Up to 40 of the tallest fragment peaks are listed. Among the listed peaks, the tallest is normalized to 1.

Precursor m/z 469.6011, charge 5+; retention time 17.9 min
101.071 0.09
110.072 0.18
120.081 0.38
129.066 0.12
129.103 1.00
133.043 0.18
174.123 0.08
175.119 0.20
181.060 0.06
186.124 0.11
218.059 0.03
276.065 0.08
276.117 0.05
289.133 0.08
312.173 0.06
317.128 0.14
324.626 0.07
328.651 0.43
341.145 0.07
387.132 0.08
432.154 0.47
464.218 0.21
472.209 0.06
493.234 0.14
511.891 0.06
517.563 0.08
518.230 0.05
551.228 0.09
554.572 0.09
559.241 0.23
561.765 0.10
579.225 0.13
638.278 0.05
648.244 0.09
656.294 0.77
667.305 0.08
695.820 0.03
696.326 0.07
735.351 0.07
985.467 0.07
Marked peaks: a1 = 129.103, y5 = 656.294, b3 = 432.154, y5++ = 328.651, imm. F = 120.081, y4 = 559.241, y13+++ = 464.218, y1 = 175.119, imm. C(cam) = 133.043, imm. H = 110.072, b2 = 317.128, y9++ = 493.234, b4 = 579.225, internal GK = 186.124, y10++ = 561.765, imm. Q = 101.071, b5-H2O = 648.244, a4 = 551.228, internal C(cam)D = 276.065, a2 = 289.133, y14+++ = 517.563, y9 = 985.467, y3 = 472.209, y17+++ = 638.278, internal C(cam)G = 218.059, y13++ = 695.820
Proposed peptide: (cam)-VC(cam)DFSQC(cam)GPNHGSGKPSC(cam)HR
ID confidence: 90%
Alternative assignments: none
PTMs: carbamidomethylation on the N-terminus, carbamidomethylation on C2, carbamidomethylation on C7 and carbamidomethylation on C18 | Theoretical neutral mass: 2342.9692 Da | Precursor error: -0.0 ppm | Share of listed intensity explained: 84% | Neutral mass: 2342.969 Da

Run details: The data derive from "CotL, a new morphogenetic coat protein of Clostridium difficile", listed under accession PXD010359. Species of origin: Clostridioides difficile 630. Sample details: strain: 630; material: spores; extract: total spore proteins, urea 8 M. The protease here was trypsin. Setup: Q Exactive HF, HCD.